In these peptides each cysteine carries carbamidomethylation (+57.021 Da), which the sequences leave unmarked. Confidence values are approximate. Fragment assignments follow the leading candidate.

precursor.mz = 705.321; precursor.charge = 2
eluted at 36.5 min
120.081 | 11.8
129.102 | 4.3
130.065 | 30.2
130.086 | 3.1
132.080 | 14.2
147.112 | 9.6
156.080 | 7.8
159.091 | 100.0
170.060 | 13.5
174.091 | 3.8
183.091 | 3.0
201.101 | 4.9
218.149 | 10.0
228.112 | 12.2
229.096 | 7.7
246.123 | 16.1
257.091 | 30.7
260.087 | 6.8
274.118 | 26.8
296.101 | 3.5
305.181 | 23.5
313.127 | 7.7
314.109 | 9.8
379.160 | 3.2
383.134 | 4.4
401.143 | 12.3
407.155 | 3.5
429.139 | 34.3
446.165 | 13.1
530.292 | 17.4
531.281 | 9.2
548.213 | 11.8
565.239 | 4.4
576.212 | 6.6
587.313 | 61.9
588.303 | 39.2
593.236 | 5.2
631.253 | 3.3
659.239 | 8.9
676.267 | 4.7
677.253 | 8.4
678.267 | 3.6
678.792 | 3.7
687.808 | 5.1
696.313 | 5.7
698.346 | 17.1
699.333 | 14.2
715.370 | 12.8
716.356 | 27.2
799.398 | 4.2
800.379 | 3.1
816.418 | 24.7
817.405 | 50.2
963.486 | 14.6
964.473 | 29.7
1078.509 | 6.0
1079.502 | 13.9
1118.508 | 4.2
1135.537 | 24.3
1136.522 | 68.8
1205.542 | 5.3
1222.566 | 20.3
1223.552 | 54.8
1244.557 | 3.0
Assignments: 147.112 = y1; 218.149 = y2; 305.181 = y3; 531.281 = y5; 588.303 = y6; 716.356 = y7; 817.405 = y8; 964.473 = y9; 1079.502 = y10; 1136.522 = y11; 1223.552 = y12; 274.118 = b2; 446.165 = b4; 593.236 = b5; 129.102 = y1-18; 130.086 = y1-17; 698.346 = y7-18; 699.333 = y7-17; 799.398 = y8-18; 800.379 = y8-17; 1118.508 = y11-18; 1205.542 = y12-18; 313.127 = b3-18; 676.267 = b6-18; 246.123 = a2; 565.239 = a5; 696.313 = precursor-18^2+; 260.087 = int(SGD); 407.155 = int(SGDF); 120.081 = imm. F; 159.091 = imm. W
Proposed peptide: WSGDFTQGPQ[Deamidated]SAK
Match confidence: 0.55
Close rivals: WSGDFTQ[Deamidated]GPQSAK [0.45]
Protein: Interleukin-1 receptor type 1 (IL1R1, P14778) | Organism: Homo sapiens

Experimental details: The sample was prepared from Homo sapiens. The protease used was trypsin. Ion dissociation was performed by HCD.